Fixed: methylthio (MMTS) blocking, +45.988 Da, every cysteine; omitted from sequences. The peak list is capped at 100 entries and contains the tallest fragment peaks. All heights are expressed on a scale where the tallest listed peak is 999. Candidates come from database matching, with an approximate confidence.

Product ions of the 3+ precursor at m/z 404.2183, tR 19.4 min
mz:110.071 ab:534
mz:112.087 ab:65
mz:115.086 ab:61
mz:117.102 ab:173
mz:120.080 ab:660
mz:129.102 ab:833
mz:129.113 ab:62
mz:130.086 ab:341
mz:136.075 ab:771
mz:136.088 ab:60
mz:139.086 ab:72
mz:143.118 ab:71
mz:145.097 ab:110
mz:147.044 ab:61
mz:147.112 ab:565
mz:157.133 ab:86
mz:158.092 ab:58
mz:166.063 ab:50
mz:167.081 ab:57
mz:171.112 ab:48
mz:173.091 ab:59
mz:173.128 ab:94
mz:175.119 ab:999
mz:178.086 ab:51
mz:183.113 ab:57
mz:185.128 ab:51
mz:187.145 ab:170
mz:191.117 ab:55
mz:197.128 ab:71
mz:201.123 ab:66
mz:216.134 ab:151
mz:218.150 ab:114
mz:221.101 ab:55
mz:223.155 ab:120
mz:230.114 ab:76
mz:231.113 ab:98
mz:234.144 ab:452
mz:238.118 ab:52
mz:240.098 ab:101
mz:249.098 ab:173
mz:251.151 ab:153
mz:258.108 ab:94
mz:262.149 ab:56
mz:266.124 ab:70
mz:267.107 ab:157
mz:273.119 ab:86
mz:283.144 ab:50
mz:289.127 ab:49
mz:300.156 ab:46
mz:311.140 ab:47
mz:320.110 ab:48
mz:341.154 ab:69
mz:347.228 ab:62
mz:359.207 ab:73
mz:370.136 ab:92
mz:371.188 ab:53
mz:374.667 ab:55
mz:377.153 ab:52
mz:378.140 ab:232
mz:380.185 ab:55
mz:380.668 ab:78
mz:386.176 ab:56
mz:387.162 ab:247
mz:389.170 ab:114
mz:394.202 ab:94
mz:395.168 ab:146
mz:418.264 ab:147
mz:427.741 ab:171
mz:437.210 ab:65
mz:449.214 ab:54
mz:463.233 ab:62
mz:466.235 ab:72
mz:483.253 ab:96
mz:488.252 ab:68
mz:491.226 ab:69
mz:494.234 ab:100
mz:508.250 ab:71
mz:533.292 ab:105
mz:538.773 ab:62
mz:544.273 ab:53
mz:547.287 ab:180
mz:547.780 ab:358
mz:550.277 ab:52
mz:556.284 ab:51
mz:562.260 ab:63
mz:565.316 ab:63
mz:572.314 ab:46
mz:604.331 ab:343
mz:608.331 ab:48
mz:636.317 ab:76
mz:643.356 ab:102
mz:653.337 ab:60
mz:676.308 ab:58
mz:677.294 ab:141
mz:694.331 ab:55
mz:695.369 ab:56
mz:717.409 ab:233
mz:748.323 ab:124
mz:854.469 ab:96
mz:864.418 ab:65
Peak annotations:
* 110.071 = imm(H)
* 129.102 = y1-H2O
* 130.086 = y1-NH3
* 147.112 = y1
* 201.123 = y4-NH3++
* 216.134 = y2-H2O
* 234.144 = y2
* 258.108 = internal ADA
* 300.156 = internal IAD
* 347.228 = y3
* 359.207 = y7++
* 371.188 = internal IADA
* 377.153 = internal QEH-H2O
* 395.168 = internal QEH
* 418.264 = y4
* 427.741 = y8++
* 437.210 = internal HIAD
* 483.253 = y9-H2O++
* 494.234 = b4
* 508.250 = internal QEHI
* 533.292 = y5
* 547.287 = y10-H2O++
* 547.780 = y10-NH3++
* 556.284 = y10++
* 604.331 = y6
* 717.409 = y7
* 854.469 = y8
* 864.418 = b8
Rank 1: VQEHIADALSK
How sure: very strong
Other candidates: none
Modified residues: none
Elemental formula: C52H87N15O18
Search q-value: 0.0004
Neutral mass: 1209.633 Da
Stretches of unproven order: Q2-E3

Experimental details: The peptides come from proteins digested with trypsin. How were the spectra acquired? On Orbitrap Exploris 480, using HCD.